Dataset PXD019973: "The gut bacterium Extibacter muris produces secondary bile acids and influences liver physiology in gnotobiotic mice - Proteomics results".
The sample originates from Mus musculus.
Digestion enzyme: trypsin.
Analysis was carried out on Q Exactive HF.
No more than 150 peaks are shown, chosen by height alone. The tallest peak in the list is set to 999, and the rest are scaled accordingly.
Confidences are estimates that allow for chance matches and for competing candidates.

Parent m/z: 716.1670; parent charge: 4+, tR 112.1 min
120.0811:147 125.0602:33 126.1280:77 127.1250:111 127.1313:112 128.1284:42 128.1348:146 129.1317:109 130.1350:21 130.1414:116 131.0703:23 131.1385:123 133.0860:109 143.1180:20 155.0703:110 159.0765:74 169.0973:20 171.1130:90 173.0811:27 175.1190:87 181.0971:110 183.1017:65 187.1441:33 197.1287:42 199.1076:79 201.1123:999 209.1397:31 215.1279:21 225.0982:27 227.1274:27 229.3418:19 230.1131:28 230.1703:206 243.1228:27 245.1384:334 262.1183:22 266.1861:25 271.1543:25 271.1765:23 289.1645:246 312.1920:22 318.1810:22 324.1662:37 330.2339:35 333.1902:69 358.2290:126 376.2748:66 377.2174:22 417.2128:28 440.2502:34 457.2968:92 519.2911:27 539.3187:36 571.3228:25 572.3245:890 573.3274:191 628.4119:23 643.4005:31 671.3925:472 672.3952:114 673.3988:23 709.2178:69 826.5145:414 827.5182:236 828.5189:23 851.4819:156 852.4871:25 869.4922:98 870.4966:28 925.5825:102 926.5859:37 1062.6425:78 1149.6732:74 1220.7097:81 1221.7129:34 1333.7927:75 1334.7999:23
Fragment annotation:
mz,ion
120.08,imm F
126.13,reporter ion
127.13,reporter ion
127.13,reporter ion
128.13,reporter ion
128.13,reporter ion
129.13,reporter ion
130.14,reporter ion
130.14,reporter ion
131.14,reporter ion
143.12,internal GI-28
159.08,internal TG
171.11,internal GI
175.12,y1
181.10,internal PT-18
197.13,internal VP
199.11,internal PT
225.10,internal SH
230.11,internal TGA
230.17,tag ion
271.18,y2-17
312.19,internal PTL
318.18,internal FGI
324.17,internal SHV
330.23,a1
358.23,b1
440.25,internal PTLQ
457.30,b2
539.32,internal PTLQV
572.32,b3
573.33,b3 isotope
628.41,y5
643.40,a4
671.39,b4
672.40,b4 isotope
673.40,b4 2nd isotope
826.51,y7
827.52,y7 isotope
828.52,y7 2nd isotope
851.48,b6-18
852.49,b6-18 isotope
869.49,b6
870.50,b6 isotope
925.58,y8
926.59,y8 isotope
1062.64,y9
1149.67,y10
1220.71,y11
1221.71,y11 isotope
1333.79,y12
1334.80,y12 isotope
Best hit: [+229.1629]-QVDVPTLTGAFGILASHVPTLQVLR (secure)
Mods: a TMT 6/10/11-plex tag on the N-terminus
Chemical formula: C128[13C]4H218N33[15N]O36
Calculated monoisotopic mass: 2860.6378 Da
Precursor mass error: +0.4 ppm
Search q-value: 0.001
Organism: Mus musculus
Measured neutral mass: 2860.639 Da
Order taken from the database: P5-T6, L7-I13, P19-T20, L21-L24